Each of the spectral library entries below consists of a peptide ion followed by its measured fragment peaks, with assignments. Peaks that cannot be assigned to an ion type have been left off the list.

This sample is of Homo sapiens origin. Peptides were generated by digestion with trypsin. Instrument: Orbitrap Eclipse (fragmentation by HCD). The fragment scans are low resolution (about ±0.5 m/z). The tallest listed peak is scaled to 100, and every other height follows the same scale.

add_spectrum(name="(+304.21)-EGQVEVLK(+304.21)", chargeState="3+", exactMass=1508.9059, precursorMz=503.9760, x=np.array([282.78, 310.27, 359.80, 424.37, 434.37, 435.29, 451.44, 452.42, 473.37, 491.44, 564.52, 565.49, 591.47, 619.50, 620.45, 663.62, 664.61, 701.49, 718.54, 719.54, 774.64, 792.66, 830.57, 847.58, 848.57, 946.65, 947.71]), int=np.array([5, 11, 11, 3, 15, 2, 89, 9, 2, 12, 69, 12, 11, 100, 18, 25, 5, 3, 35, 7, 4, 9, 2, 50, 15, 8, 3]), ann=["y2 2+", "b3 2+", "b4 2+", "b5 2+", "b1", "b1 isotope", "y1", "y1 isotope", "b2-H2O", "b2", "y2", "y2 isotope", "a3", "b3", "b3 isotope", "y3", "y3 isotope", "b4-NH3", "b4", "b4 isotope", "y4-H2O", "y4", "b5-NH3", "b5", "b5 isotope", "b6", "b6 isotope"])
How sure: very high, 99%

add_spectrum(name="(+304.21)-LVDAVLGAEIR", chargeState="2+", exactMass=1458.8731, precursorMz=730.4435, x=np.array([288.31, 517.64, 632.61, 658.44, 703.69, 802.70, 828.68, 972.73, 1042.79, 1043.98, 1172.90, 1285.92]), int=np.array([87, 42, 33, 15, 17, 29, 100, 15, 25, 14, 20, 29]), ann=["y2", "b2", "b3", "y6", "b4", "b5", "y8", "b7", "y10", "y10 isotope", "b9", "b10"])
How sure: very high, 99%

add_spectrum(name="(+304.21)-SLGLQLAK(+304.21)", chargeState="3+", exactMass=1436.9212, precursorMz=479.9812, x=np.array([338.23, 392.37, 451.40, 452.34, 477.48, 505.36, 506.32, 522.43, 523.44, 562.47, 563.37, 618.53, 635.54, 636.45, 647.55, 675.57, 676.60, 746.57, 763.66, 803.61, 804.58]), int=np.array([8, 8, 61, 6, 2, 14, 2, 59, 9, 100, 13, 3, 24, 4, 9, 43, 9, 8, 2, 27, 7]), ann=["b4 2+", "b1", "y1", "y1 isotope", "a2", "b2", "b2 isotope", "y2", "y2 isotope", "b3", "b3 isotope", "y3-NH3", "y3", "y3 isotope", "a4", "b4", "b4 isotope", "y4-NH3", "y4", "b5", "b5 isotope"])
How sure: very high, 99%

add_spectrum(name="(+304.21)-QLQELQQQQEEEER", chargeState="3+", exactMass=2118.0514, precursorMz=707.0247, x=np.array([273.74, 304.27, 402.35, 433.35, 518.41, 545.41, 546.38, 562.33, 593.40, 646.49, 673.47, 674.48, 675.44, 691.40, 775.54, 786.61, 801.48, 802.44, 803.55, 804.58, 819.49, 888.68, 916.69, 917.72, 929.49, 930.51, 947.50, 1044.76, 1057.57, 1075.60, 1076.60, 1186.64, 1187.59, 1203.70, 1204.68]), int=np.array([8, 14, 17, 85, 10, 6, 48, 17, 9, 10, 7, 44, 6, 22, 10, 7, 12, 14, 100, 18, 32, 7, 30, 8, 10, 16, 30, 17, 7, 39, 13, 23, 7, 34, 13]), ann=["b2 2+", "y2", "b4 2+", "y3 or b1", "a2", "y4-NH3", "b2", "y4", "y9-H2O 2+", "a3", "y5-H2O", "b3", "b3 isotope", "y5", "a4", "b4-NH3", "y6-H2O", "y6-NH3", "b4", "b4 isotope", "y6", "a5", "b5", "b5 isotope", "y7-H2O", "y7-NH3", "y7", "b6", "y8-H2O", "y8", "y8 isotope", "y9-NH3", "y9-NH3 isotope", "y9", "y9 isotope"])
How sure: very high, 99%